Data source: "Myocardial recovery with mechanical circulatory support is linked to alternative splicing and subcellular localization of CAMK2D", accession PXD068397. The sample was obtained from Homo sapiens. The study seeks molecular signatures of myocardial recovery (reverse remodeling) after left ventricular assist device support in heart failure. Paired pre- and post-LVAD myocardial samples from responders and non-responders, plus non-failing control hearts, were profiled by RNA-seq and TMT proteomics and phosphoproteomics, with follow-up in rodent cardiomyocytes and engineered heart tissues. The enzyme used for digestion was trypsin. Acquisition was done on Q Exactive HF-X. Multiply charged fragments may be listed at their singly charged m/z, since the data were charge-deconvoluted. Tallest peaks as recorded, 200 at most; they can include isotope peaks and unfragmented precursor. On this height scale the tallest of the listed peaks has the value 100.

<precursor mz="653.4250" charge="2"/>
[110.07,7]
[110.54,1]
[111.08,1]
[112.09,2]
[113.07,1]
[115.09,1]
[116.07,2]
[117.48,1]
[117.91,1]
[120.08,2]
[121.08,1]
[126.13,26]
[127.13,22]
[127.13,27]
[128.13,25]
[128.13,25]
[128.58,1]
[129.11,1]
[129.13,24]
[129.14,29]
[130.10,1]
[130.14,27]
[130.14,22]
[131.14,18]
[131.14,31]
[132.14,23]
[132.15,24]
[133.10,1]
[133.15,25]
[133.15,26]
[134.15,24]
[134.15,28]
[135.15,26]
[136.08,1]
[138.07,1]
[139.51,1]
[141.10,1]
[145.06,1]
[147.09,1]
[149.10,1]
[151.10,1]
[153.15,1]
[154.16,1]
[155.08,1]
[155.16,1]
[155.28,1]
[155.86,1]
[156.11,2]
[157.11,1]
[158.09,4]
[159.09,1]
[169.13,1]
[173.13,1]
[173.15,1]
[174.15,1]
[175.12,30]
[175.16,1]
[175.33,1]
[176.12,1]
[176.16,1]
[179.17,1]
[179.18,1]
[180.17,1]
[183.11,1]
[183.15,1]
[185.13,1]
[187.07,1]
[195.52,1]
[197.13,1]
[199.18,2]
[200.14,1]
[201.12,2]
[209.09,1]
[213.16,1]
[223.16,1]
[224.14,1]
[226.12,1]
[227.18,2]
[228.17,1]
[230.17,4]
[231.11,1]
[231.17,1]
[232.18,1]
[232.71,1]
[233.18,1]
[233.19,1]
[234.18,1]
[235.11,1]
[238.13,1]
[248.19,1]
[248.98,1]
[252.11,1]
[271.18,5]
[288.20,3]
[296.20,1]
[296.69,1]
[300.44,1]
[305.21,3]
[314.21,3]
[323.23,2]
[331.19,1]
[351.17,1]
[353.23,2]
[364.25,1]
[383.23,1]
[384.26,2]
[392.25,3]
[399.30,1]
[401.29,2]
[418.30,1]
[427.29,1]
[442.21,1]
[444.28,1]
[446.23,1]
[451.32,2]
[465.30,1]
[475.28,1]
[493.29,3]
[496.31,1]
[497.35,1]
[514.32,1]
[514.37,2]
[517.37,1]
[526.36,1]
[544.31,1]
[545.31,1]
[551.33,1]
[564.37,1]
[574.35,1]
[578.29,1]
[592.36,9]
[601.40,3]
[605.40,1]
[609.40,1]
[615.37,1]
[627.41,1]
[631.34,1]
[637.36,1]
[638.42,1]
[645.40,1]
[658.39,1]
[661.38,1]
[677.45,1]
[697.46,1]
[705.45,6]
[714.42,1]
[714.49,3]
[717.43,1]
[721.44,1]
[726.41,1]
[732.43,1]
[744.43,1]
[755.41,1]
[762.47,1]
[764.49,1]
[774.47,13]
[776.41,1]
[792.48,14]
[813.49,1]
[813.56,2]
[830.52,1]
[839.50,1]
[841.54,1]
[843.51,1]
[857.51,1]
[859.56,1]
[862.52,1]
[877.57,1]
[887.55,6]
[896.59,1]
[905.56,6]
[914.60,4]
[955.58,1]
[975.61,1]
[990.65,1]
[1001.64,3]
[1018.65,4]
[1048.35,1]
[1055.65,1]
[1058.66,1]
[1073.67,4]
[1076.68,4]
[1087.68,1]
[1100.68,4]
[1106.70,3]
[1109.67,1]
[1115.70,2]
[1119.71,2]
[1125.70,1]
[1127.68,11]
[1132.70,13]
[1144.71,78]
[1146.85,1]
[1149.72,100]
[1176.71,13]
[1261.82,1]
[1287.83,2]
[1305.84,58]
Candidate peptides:
1. [TMTpro]-STVLSLLLR, almost certain
Modifications: a TMTpro tag on the N-terminus; Elemental formula: C53[13C]7H109N13[15N]2O16; Intensity explained: 67%; Species: Homo sapiens; Measured neutral mass: 1304.835 Da
Assignments:
* 175.12 = y1
* 288.20 = y2
* 401.29 = y3
* 514.37 = y4
* 601.40 = y5
* 714.49 = y6
* 813.56 = y7
* 914.60 = y8
* 392.25 = b1
* 493.29 = b2
* 592.36 = b3
* 705.45 = b4
* 792.48 = b5
* 905.56 = b6
* 1018.65 = b7
* 157.11 = y1-H2O
* 158.09 = y1-NH3
* 271.18 = y2-NH3
* 384.26 = y3-NH3
* 497.35 = y4-NH3
* 697.46 = y6-NH3
* 896.59 = y8-H2O
* 475.28 = b2-H2O
* 574.35 = b3-H2O
* 774.47 = b5-H2O
* 887.55 = b6-H2O
* 364.25 = a1
* 465.30 = a2
* 564.37 = a3
* 677.45 = a4
* 764.49 = a5
* 877.57 = a6
* 990.65 = a7
* 1305.84 = precursor
* 296.20 = TVL-H2O internal
* 314.21 = TVL internal
* 427.29 = LSLL internal
* 112.09 = imm(R-NH3)
* 129.11 = imm(R)
* 305.21 = tag ion
* 126.13 = reporter
* 127.13 = reporter
* 127.13 = reporter
* 128.13 = reporter
* 128.13 = reporter
* 129.13 = reporter
* 129.14 = reporter
* 130.14 = reporter
* 130.14 = reporter
* 131.14 = reporter
* 131.14 = reporter
* 132.14 = reporter
* 132.15 = reporter
* 133.15 = reporter
* 133.15 = reporter
* 134.15 = reporter
* 134.15 = reporter
* 135.15 = reporter
* 176.12 = y1 isotope